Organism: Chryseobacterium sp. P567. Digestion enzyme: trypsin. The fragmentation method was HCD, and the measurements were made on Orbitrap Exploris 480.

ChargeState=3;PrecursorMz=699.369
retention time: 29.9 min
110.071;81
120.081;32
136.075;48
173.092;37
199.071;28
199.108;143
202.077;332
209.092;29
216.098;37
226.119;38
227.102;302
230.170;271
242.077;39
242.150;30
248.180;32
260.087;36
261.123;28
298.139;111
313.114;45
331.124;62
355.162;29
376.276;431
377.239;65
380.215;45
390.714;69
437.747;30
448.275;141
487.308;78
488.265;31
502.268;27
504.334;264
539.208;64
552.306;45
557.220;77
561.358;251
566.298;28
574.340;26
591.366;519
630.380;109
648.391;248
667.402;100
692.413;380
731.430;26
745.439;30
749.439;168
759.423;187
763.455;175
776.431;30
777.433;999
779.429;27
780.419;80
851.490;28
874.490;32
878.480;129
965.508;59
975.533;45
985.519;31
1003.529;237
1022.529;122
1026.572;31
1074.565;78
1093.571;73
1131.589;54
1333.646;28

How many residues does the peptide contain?
16 residues in total.

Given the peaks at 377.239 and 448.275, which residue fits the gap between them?
The interval measures 71.036 and matches alanine (A), residue mass 71.037.

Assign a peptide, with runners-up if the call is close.
1. [TMT6plex]-FALSEPEAGSDATSQK[TMT6plex] - 0.99

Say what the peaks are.
m/z 120.08: immonium F
m/z 173.09: int. AT
m/z 199.11: int. EP-CO
m/z 209.09: int. EP-H2O
m/z 216.10: int. SQ
m/z 227.10: int. EP
m/z 230.17: intact tag
m/z 242.08: int. GSD-H2O
m/z 260.09: int. GSD
m/z 298.14: int. PEA
m/z 331.12: int. AGSD
m/z 355.16: int. PEAG
m/z 376.28: y1
m/z 377.24: b1
m/z 448.28: b2
m/z 487.31: y2-NH3
m/z 504.33: y2
m/z 557.22: int. PEAGSD
m/z 561.36: b3
m/z 574.34: y3-NH3
m/z 591.37: y3
m/z 630.38: b4-H2O
m/z 648.39: b4
m/z 692.41: y4
m/z 745.44: y5-H2O
m/z 749.44: a5
m/z 759.42: b5-H2O
m/z 763.46: y5
m/z 777.43: b5
m/z 874.49: b6
m/z 878.48: y6
m/z 965.51: y7
m/z 975.53: a7
m/z 985.52: b7-H2O
m/z 1003.53: b7
m/z 1022.53: y8
m/z 1074.57: b8
m/z 1093.57: y9
m/z 1131.59: b9
m/z 1333.65: b11